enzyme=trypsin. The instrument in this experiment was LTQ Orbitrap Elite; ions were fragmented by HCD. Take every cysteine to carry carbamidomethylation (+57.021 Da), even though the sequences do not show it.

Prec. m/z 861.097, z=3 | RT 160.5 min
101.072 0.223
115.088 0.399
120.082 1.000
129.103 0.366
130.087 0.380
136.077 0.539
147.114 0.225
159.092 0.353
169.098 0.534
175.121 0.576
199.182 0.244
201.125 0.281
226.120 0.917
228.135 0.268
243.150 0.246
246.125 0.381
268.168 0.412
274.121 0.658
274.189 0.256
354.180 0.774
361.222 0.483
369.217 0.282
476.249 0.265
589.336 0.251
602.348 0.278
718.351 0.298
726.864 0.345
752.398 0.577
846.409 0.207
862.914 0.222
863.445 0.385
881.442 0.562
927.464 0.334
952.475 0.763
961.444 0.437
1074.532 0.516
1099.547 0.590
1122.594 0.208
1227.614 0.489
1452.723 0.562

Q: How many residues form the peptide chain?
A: Number of residues: 23.

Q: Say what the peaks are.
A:
175.121 y1 +R
274.189 y2 +V
361.222 y3 +S
476.249 y4 +D
589.336 y5 +L
752.398 y6 +Y
881.442 y7 +E
952.475 y8 +A
1099.547 y9 +F
1227.614 y10 +Q
1452.723 y12 +PQ
726.864 y12 2+
718.351 y12-NH3 2+
169.098 int(PA)
201.125 int(VT)
226.120 int(PQ)
268.168 int(PAV)
354.180 int(PQQ)
369.217 int(TPAV)
101.072 imm Q
120.082 imm F
136.077 imm Y

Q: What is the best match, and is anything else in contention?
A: TTPAVTLCDGLPQQFAEYLDSVR - 0.99

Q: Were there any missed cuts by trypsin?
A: Zero missed sites.

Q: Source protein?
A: non-specific serine/threonine protein kinase (FOB64_000203, A0A8H6C375), residues 271 to 293.

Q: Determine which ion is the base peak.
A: The peak at m/z 120.082 is assigned to imm F, which represents the immonium ion of phenylalanine.

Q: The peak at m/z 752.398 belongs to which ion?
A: For m/z 752.398, the assignment is y6: the last 6 residues (YLDSVR), charge 1+.